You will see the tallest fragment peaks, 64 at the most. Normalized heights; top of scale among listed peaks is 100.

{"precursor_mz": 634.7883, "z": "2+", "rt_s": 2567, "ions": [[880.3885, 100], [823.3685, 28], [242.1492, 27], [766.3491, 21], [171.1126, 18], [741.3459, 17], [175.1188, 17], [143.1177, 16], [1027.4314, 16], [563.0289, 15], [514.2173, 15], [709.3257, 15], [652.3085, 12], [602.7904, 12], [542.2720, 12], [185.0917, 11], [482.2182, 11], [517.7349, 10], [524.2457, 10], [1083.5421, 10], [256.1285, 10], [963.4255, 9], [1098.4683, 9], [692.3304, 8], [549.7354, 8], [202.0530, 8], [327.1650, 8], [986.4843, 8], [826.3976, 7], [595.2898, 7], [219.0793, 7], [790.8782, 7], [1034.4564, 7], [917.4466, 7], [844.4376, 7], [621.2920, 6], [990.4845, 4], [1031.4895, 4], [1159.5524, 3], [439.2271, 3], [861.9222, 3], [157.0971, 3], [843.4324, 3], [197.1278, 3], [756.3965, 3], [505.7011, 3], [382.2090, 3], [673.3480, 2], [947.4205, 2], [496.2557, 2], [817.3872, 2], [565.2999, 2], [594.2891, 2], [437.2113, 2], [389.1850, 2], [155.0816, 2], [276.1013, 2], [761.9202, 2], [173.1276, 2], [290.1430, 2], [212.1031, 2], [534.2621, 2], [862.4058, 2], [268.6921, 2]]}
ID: GLAM[Oxidation]GGGGGASFDR
Probability: 99%
Alternative assignments: none found
Error: +0.4 ppm
Backbone bonds with an ion: 12 of 13
Protein match: Heterogeneous nuclear ribonucleoprotein M (HNRNPM, P52272)
Protein positions: 608-621
Precursor neutral mass: 1267.562 Da
Assigned peaks:
ion	m/z
y10	880.3885
y9	823.3685
b3	242.1492
y8	766.3491
b2	171.1126
y1	175.1188
a2	143.1177
y11	1027.4314
y11++	514.2173
y7	709.3257
y6	652.3085
parent-CH4SO++	602.7904
y11-CH4SO++	482.2182
y12-CH4SO++	517.7349
y4	524.2457
y11-CH4SO	963.4255
y12	1098.4683
y12++	549.7354
y5	595.2898
internal AM[Oxidation]	219.0793
b6-CH4SO	439.2271
y11-NH3++	505.7011
b5-CH4SO	382.2090
y3	437.2113
b4	389.1850
internal AM[Oxidation]G	276.1013
y2	290.1430

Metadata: The sample comes from Homo sapiens. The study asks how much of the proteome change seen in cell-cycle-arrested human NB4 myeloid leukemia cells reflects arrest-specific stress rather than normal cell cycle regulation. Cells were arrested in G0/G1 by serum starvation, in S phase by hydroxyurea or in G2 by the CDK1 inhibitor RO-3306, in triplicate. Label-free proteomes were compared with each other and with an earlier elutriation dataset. Recorded for this sample: strain: NB4; material: cells; medium: RPMI-1640; method: label-free nanoLC-MS/MS, Q Exactive, Top10 HCD. Peptides were fragmented with HCD.